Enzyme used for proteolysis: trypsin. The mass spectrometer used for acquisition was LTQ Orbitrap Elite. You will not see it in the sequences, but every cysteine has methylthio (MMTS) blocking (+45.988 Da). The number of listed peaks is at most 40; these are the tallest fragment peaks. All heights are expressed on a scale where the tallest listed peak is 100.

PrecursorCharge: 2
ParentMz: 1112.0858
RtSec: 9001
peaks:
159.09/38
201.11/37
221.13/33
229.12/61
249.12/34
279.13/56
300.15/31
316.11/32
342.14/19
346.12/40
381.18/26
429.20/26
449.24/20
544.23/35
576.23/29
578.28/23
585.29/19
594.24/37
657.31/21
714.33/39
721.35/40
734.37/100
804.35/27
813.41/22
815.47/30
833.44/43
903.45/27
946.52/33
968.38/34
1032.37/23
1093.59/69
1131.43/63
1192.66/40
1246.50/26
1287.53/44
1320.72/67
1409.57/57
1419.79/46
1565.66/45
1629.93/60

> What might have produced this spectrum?
TFTEDPIVQVFLVGVESQSK
Reliability: 99%
Close rivals: none in contention

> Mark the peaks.
a2	221.13
internal VE	229.12
b2	249.12
internal TED	346.12
y4	449.24
b5-H2O	576.23
y5	578.28
b5	594.24
y7	734.37
y8	833.44
b8	903.45
y9	946.52
y10	1093.59
y11	1192.66
y12	1320.72
y13	1419.79
y15	1629.93

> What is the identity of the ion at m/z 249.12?
The peak at m/z 249.12 belongs to b2, i.e. the first 2 residues (TF), charge 1+.

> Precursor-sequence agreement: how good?
The error is +4.5 ppm relative to the theoretical m/z of 1112.0808.

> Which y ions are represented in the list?
y4, y5, y7, y8, y9, y10, y11, y12, y13 and y15.